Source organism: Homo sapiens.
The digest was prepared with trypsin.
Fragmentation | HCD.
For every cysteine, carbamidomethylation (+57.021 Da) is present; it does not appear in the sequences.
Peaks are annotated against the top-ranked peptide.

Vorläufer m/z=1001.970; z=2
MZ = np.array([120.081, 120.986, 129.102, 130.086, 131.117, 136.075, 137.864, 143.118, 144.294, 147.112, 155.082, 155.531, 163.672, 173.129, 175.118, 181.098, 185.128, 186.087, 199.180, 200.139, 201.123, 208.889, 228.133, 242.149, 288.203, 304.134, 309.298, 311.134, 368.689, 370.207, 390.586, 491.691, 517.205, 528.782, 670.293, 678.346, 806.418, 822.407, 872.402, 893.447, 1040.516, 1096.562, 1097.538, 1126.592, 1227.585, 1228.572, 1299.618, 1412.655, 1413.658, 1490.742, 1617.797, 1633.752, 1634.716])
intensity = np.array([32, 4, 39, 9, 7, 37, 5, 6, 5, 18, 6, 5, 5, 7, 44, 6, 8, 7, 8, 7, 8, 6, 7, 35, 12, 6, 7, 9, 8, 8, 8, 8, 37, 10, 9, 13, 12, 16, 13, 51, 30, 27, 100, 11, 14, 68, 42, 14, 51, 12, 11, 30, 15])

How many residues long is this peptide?
Length: 18 residues.

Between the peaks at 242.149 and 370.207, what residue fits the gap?
The gap is 128.058, which matches glutamine (Q), residue mass 128.059.

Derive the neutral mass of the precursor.
2001.925 Da, the result of (m/z minus 1.00728) times 2.

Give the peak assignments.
{"175.118": "y1", "288.203": "y2", "678.346": "y6", "806.418": "y7", "893.447": "y8", "1040.516": "y9", "1097.538": "y10", "1228.572": "y11", "1299.618": "y12", "1413.658": "y13", "1633.752": "y15", "242.149": "b2", "370.207": "b3", "872.402": "y16-H2O++", "186.087": "int. QG", "120.081": "imm F", "136.075": "imm Y"}

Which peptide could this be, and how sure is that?
LQQGYNAMGFSQGGQ(deam)FLR
Estimated probability: 95%
Other possibilities: none

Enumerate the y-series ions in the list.
y1, y2, y6, y7, y8, y9, y10, y11, y12, y13 and y15.

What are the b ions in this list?
b2 and b3.

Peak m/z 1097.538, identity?
The peak at m/z 1097.538 is assigned to y10, which represents the last 10 residues (GFSQGGQFLR), charge 1+.